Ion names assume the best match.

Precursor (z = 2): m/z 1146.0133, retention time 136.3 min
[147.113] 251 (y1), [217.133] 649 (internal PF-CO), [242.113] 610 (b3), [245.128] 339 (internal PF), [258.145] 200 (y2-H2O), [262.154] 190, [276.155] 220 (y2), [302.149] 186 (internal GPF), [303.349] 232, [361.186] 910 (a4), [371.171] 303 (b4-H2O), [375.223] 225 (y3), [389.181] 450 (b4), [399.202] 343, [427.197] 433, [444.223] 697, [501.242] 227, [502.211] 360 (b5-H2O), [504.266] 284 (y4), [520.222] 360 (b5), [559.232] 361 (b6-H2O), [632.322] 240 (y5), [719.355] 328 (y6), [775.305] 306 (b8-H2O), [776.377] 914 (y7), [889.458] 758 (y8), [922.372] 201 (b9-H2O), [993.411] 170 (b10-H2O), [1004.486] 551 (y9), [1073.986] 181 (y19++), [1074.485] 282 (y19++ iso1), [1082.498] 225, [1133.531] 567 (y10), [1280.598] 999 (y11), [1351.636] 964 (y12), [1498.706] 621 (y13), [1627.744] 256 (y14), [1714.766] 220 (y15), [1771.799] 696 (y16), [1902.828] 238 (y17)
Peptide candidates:
#1 SGPFMGSEFAFEDLGSQEVEK [firm, 99%]
Modified residues: none; Formula: C101H147N23O36S; Mass error: +0.9 ppm; Matched intensity: 86%; Measured neutral mass: 2290.012 Da; Order not fixed by the main ion series: S1-G2

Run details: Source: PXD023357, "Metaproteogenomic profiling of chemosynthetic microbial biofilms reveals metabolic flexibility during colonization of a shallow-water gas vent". Recorded for this sample: organism: microbial mat metagenome (Epsilon- and Gammaproteobacteria); material: filamentous microbial biofilm; setting: shallow-water marine gas vent, about 3 m depth; extract: total protein, Laemmli buffer and urea, in-gel trypsin digest; method: label-free nanoLC-MS/MS, C18, Q Exactive HF, data-dependent acquisition. Enzyme: trypsin.